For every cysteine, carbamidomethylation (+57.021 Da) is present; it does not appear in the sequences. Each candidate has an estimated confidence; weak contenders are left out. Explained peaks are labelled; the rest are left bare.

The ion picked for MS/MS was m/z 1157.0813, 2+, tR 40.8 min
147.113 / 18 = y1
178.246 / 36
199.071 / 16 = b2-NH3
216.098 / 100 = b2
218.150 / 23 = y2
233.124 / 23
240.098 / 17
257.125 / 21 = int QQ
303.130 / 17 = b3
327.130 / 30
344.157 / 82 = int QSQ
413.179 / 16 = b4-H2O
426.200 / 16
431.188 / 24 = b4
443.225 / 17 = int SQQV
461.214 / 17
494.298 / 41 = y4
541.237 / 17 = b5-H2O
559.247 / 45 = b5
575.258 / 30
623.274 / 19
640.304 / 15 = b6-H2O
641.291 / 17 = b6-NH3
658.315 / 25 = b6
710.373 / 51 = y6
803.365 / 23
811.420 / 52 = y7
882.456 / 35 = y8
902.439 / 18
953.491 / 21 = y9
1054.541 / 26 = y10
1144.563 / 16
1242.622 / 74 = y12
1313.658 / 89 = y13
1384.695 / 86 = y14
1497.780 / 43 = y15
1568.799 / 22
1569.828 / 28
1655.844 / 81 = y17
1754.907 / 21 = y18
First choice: SQSQQVSALAASTTAATSEYIAK [99%]
Modifications: none
Calculated mass: 2312.1496 Da
Precursor error: -0.7 ppm
Share of listed intensity explained: 78%
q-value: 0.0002
Precursor neutral mass: 2312.148 Da
Order not shown by the fragments: S1-Q2, S7-A8, S12-T13, S18-E19, Y20-I21

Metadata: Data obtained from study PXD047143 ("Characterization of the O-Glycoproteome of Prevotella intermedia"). In terms of species, the sample is from Prevotella intermedia ATCC 25611 = DSM 20706. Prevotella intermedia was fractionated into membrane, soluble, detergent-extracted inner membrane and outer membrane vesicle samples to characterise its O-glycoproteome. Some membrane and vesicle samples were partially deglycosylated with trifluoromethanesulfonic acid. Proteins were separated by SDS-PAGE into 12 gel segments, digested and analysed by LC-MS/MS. Sample details: strain: ATCC 25611. The enzyme used for digestion was trypsin. Mass spectrometer used: Orbitrap Fusion Lumos.